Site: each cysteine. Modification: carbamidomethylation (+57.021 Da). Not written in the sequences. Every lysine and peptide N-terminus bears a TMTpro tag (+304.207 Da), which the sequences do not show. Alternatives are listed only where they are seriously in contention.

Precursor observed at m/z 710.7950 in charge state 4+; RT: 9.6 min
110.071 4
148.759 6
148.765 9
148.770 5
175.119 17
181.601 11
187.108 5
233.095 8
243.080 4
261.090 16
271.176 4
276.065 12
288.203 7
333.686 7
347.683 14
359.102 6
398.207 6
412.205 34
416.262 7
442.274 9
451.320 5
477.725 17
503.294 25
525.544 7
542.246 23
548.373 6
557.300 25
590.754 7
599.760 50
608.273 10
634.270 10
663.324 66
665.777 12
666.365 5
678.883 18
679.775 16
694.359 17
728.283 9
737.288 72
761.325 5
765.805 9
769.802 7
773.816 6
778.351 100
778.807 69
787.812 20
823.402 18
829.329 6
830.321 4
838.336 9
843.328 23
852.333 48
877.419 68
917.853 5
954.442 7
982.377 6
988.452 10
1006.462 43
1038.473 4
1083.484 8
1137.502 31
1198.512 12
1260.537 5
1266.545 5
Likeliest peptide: HDHEMEDCDTEMEVDCSQLR
Probability: 99%
Monoisotopic mass: 2839.1478 Da | Error: +1.1 ppm | Bonds covered: 19 of 19 | Source protein: Ran-binding protein 9 (Ranbp9, P69566) | Location: 511-530 | Species: Mus musculus
Annotated peaks:
110.071 4 H immonium
148.759 6 ?
148.765 9 ?
148.770 5 ?
175.119 17 y1
181.601 11 ?
187.108 5 ?
233.095 8 int(EM-CO)
243.080 4 int(EM-H2O)
261.090 16 int(EM)
271.176 4 y2-NH3
276.065 12 int(DC)
288.203 7 y2
333.686 7 ?
347.683 14 b3++
359.102 6 ?
398.207 6 ?
412.205 34 b4++
416.262 7 y3
442.274 9 b1
451.320 5 ?
477.725 17 b5++
503.294 25 y4
525.544 7 b10+++
542.246 23 b6++
548.373 6 ?
557.300 25 b2
590.754 7 b7-H2O++
599.760 50 b7++
608.273 10 ?
634.270 10 ?
663.324 66 y5
665.777 12 ?
666.365 5 a3
678.883 18 ?
679.775 16 b8++
694.359 17 b3
728.283 9 b9-H2O++
737.288 72 b9++
761.325 5 y6-NH3
765.805 9 ?
769.802 7 ?
773.816 6 ?
778.351 100 y6
778.807 69 b10-H2O++
787.812 20 b10++
823.402 18 b4
829.329 6 ?
830.321 4 ?
838.336 9 ?
843.328 23 b11-H2O++
852.333 48 b11++
877.419 68 y7
917.853 5 b12++
954.442 7 b5
982.377 6 b13++
988.452 10 y8-H2O
1006.462 43 y8
1038.473 4 ?
1083.484 8 b6
1137.502 31 y9
1198.512 12 b7
1260.537 5 ?
1266.545 5 y10

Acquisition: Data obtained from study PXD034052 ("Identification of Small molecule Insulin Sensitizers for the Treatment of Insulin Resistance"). Source species: Mus musculus. Recorded for this sample: multiplex: pooled TMTpro-16plex channels of mixed experimental conditions. Enzymatic digestion was performed using trypsin. MS instrument: Orbitrap Eclipse | fragmentation: HCD.